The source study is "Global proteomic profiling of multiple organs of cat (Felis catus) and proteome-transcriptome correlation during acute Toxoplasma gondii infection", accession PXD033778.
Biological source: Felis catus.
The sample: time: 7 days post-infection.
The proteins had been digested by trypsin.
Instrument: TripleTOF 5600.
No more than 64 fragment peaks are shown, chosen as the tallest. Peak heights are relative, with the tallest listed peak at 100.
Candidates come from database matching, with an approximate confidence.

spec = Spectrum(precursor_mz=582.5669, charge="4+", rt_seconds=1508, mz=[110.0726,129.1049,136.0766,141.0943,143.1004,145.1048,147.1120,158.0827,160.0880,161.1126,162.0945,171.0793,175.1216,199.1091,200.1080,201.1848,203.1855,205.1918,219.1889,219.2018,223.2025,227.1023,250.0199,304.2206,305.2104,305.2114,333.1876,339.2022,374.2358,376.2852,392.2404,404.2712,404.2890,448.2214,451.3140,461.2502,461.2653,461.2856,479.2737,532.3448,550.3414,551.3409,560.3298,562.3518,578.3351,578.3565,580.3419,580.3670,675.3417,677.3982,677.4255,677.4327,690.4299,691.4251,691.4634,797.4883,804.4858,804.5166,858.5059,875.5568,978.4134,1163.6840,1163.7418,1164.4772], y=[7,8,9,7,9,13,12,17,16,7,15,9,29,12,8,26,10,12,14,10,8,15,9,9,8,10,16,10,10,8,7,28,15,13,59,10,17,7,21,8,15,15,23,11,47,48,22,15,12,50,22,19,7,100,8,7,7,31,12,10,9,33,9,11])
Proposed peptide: [iTRAQ8plex]-SSVLIAQQTDTSDPEK[iTRAQ8plex], probability 0.99
Modified residues: an iTRAQ 8-plex tag on the N-terminus and an iTRAQ 8-plex tag on K16; Calculated monoisotopic mass: 2326.2477 Da; Precursor error: -4.0 ppm; Backbone bonds with an ion: 9 of 15; Protein match: Ran-GTPase activating protein 1 C-terminal domain-containing protein (RANGAP1, A0ABI8AEX2); Position in protein: 487-502; Species: Felis catus
Assignments: 451.3140 is y1, 580.3670 is y2, 677.4255 is y3, 339.2022 is y3++, 392.2404 is b1, 479.2737 is b2, 578.3351 is b3, 691.4251 is b4, 804.5166 is b5, 875.5568 is b6, 562.3518 is y2-H2O, 461.2653 is b2-H2O, 560.3298 is b3-H2O, 550.3414 is a3, 305.2104 is intact tag